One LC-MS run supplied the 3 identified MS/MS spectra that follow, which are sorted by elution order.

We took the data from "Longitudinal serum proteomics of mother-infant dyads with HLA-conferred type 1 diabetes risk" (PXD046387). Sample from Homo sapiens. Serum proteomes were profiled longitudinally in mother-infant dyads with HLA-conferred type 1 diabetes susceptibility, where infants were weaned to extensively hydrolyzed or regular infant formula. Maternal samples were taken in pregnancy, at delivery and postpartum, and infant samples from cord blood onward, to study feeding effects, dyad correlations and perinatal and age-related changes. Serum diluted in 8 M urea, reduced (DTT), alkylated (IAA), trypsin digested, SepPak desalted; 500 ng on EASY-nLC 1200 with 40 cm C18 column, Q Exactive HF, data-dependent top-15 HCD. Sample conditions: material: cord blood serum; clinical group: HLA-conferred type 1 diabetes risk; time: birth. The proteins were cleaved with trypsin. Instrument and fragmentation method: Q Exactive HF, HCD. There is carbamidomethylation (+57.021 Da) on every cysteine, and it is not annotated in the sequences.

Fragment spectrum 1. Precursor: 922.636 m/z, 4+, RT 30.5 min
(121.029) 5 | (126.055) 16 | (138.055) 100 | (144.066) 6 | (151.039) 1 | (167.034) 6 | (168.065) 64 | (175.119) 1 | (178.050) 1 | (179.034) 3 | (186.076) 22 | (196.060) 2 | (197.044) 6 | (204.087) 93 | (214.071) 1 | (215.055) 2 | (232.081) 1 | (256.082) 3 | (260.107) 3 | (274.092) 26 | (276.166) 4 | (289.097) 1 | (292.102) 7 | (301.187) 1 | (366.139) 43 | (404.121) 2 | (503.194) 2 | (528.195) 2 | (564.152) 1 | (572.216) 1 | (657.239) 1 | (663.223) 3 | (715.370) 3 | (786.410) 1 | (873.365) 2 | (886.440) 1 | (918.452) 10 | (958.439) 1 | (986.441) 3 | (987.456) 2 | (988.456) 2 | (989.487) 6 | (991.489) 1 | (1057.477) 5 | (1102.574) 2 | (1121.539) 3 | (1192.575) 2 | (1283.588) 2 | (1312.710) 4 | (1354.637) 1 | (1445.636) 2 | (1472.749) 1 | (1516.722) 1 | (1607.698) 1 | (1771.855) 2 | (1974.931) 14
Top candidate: VCQDCPLLAPLN[Glycan:HexNAc4Hex5NeuAc1]DTR picked at isotope +2 - 90%
Calculated mass: 3684.5163 Da; Bonds covered: 8 of 14; Measured neutral mass: 3686.515 Da (M+2 peak); Residues the ladder does not order: V1-C2, Q3-D4, P6-L7, P10-D13
Assigned peaks: 138.055 (HexNAc fragment); 144.066 (HexNAc fragment); 168.065 (HexNAc-2H2O); 175.119 (y1); 186.076 (HexNAc-H2O); 204.087 (HexNAc); 260.107 (b2); 274.092 (NeuAc-H2O); 276.166 (y2); 289.097 (CQ internal); 292.102 (NeuAc); 366.139 (HexHexNAc); 404.121 (CQD internal); 503.194 (b4); 528.195 (Hex2HexNAc); 564.152 (CQDC internal); 657.239 (HexHexNAcNeuAc); 663.223 (b5); 715.370 (y6); 786.410 (y7); 873.365 (b7); 986.441 (b8); 1057.477 (b9); 1771.855 (Y0); 1974.931 (Y1)

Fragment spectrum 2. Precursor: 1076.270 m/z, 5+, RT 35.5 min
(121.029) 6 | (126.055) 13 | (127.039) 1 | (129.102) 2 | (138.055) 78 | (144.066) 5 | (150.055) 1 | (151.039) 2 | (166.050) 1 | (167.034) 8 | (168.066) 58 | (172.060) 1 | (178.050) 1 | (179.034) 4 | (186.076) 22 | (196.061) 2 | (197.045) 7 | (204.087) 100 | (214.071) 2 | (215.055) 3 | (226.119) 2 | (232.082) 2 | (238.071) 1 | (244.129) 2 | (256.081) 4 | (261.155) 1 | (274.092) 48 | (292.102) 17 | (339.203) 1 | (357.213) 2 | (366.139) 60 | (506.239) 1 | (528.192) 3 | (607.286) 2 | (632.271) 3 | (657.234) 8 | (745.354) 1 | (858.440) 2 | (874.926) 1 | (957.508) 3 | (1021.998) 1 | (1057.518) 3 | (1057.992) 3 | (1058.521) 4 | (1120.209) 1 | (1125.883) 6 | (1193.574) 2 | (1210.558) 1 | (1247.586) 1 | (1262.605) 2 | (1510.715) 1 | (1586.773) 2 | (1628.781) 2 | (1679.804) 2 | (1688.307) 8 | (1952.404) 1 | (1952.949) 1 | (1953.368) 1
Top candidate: DKICDLLVANNHFAHFFAPQN[Glycan:HexNAc4Hex5NeuAc2]LTNMNK - 90%
Calculated mass: 5376.3107 Da; Bonds covered: 12 of 26; Measured neutral mass: 5376.314 Da; Residues the ladder does not order: D1-K2, C4-D5, A9-H15, P19-L22, N24-M25, N26-K27
Assigned peaks: 129.102 (y1-H2O); 138.055 (HexNAc fragment); 144.066 (HexNAc fragment); 168.066 (HexNAc-2H2O); 186.076 (HexNAc-H2O); 204.087 (HexNAc); 226.119 (b2-H2O); 244.129 (b2); 261.155 (y2); 274.092 (NeuAc-H2O); 292.102 (NeuAc); 339.203 (b3-H2O); 357.213 (b3); 366.139 (HexHexNAc); 506.239 (y4); 528.192 (Hex2HexNAc); 607.286 (y5); 632.271 (b5); 657.234 (HexHexNAcNeuAc); 745.354 (b6); 858.440 (b7); 874.926 (b15 2+); 957.508 (b8); 1021.998 (b17 2+); 1057.518 (b18 2+); 1125.883 (Y1 3+); 1193.574 (Y2 3+); 1247.586 (Y3 3+); 1586.773 (Y0 2+); 1688.307 (Y1 2+)

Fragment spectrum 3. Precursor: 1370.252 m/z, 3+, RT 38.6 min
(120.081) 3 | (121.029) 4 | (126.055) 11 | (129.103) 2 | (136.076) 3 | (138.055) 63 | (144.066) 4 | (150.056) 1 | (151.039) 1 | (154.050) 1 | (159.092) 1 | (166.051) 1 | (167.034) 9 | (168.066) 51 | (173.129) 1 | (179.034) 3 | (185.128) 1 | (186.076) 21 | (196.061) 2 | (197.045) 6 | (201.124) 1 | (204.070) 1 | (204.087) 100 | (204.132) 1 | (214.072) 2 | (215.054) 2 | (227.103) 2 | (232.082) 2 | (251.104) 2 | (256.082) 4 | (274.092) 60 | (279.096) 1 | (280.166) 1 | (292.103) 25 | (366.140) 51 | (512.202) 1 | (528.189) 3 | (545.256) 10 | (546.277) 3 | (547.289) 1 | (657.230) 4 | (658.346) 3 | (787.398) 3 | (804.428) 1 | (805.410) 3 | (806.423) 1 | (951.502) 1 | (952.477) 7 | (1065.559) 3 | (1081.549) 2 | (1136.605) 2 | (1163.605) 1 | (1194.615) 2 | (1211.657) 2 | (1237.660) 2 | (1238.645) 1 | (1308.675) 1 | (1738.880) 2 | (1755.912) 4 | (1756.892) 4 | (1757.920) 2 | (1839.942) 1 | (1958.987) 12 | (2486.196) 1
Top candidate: YLGN[Glycan:HexNAc4Hex5Fuc1NeuAc2]ATAIFFLPDEGK picked at isotope +2 - 90%
Calculated mass: 4105.7183 Da; Bonds covered: 9 of 15; Measured neutral mass: 4107.734 Da (M+2 peak); Residues the ladder does not order: Y1-A5, D13-E14, G15-K16
Assigned peaks: 120.081 (Imm-F); 129.103 (y1-H2O); 136.076 (Imm-Y); 138.055 (HexNAc fragment); 144.066 (HexNAc fragment); 168.066 (HexNAc-2H2O); 185.128 (AI internal); 186.076 (HexNAc-H2O); 204.087 (HexNAc); 204.132 (y2); 274.092 (NeuAc-H2O); 292.103 (NeuAc); 366.140 (HexHexNAc); 512.202 (HexHexNAcFuc); 528.189 (Hex2HexNAc); 545.256 (y5); 657.230 (HexHexNAcNeuAc); 658.346 (y6); 787.398 (b8-NH3); 804.428 (b8); 805.410 (y7); 951.502 (b9); 952.477 (y8); 1065.559 (y9); 1081.549 (b10-NH3); 1136.605 (y10); 1194.615 (b11-NH3); 1211.657 (b11); 1237.660 (y11); 1308.675 (b12); 1755.912 (Y0); 1958.987 (Y1); 2486.196 (Y4)